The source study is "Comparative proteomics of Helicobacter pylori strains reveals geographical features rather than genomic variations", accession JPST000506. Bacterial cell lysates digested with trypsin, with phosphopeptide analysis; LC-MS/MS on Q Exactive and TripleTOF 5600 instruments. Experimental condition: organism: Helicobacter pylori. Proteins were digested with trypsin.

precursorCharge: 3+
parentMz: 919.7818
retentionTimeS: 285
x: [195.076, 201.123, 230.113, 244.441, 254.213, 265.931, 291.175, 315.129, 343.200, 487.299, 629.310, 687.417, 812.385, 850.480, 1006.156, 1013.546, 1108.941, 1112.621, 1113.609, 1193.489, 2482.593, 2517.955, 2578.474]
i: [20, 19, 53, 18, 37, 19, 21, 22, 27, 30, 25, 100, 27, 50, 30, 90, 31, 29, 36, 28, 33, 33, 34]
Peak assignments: nothing assigned
Sequence: not identified
Neutral mass: 2756.324 Da